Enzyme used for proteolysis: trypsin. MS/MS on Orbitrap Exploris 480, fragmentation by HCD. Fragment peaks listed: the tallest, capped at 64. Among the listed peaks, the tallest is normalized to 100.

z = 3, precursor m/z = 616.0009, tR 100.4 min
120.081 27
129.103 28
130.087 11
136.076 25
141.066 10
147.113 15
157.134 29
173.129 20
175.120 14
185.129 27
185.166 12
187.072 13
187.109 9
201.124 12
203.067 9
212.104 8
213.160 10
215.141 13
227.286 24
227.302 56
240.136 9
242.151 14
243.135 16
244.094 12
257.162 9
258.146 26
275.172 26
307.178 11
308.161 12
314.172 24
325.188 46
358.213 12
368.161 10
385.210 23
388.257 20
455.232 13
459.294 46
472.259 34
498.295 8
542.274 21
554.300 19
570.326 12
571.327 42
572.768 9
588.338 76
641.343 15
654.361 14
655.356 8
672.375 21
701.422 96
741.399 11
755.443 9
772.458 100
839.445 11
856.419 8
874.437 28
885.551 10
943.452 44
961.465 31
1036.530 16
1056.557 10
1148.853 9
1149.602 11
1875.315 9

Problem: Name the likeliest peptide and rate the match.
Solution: NPIFVTSDSLALEALQK
Posterior probability: 85%
Alternative assignments: NPIFVTSDSLAIEALQK (prob. 10%)
I/L variants: identical fragment masses.

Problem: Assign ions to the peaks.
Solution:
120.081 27 immonium F
129.103 28 y1-18
130.087 11 y1-17
136.076 25 ?
141.066 10 ?
147.113 15 y1
157.134 29 internal LA-28
173.129 20 internal VT-28
175.120 14 ?
185.129 27 internal LA
185.166 12 ?
187.072 13 ?
187.109 9 ?
201.124 12 internal VT
203.067 9 internal SD
212.104 8 b2
213.160 10 ?
215.141 13 internal LE-28
227.286 24 ?
227.302 56 ?
240.136 9 ?
242.151 14 internal LQ
243.135 16 internal LE
244.094 12 ?
257.162 9 y2-18
258.146 26 y2-17
275.172 26 y2
307.178 11 b3-18
308.161 12 b3-17
314.172 24 internal ALE
325.188 46 b3
358.213 12 internal PIF
368.161 10 ?
385.210 23 internal ALEA
388.257 20 y3
455.232 13 b4-17
459.294 46 y4
472.259 34 b4
498.295 8 ?
542.274 21 ?
554.300 19 b5-17
570.326 12 y5-18
571.327 42 b5
572.768 9 ?
588.338 76 y5
641.343 15 ?
654.361 14 b6-18
655.356 8 ?
672.375 21 b6
701.422 96 y6
741.399 11 b7-18
755.443 9 ?
772.458 100 y7
839.445 11 ?
856.419 8 b8-18
874.437 28 b8
885.551 10 y8
943.452 44 b9-18
961.465 31 b9
1036.530 16 ?
1056.557 10 ?
1148.853 9 ?
1149.602 11 ?
1875.315 9 ?

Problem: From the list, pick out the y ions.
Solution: y1, y2, y3, y4, y5, y6, y7 and y8.

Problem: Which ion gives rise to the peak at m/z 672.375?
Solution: The m/z 672.375 peak is b6, meaning the first 6 residues (NPIFVT), charge 1+.